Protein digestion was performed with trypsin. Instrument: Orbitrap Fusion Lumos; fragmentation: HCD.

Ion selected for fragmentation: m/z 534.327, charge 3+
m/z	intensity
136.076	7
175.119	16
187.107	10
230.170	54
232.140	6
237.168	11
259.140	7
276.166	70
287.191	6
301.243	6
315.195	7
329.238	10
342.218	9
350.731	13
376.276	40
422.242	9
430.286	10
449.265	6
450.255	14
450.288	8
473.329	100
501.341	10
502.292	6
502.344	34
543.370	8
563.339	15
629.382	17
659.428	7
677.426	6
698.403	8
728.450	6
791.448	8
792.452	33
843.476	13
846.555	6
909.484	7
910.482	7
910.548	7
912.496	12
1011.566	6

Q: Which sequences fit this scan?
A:
  VK(+229.16)GDVDVSVPK(+229.16) (prob. 99%)

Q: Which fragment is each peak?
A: y1 (376.276), y2 (473.329), y2++ (237.168), y4 (659.428), b4 (629.382), b4++ (315.195), b5 (728.450), b6 (843.476), b6++ (422.242), b8-H2O (1011.566), cleaved tag (230.170)

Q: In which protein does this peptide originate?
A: AHNAK nucleoprotein (AHNAK, A0ABB5UP96), residues 1208 to 1218; the same sequence is also encoded elsewhere (other genes: 19).

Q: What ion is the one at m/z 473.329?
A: m/z 473.329 is y2: the last 2 residues (PK), charge 1+.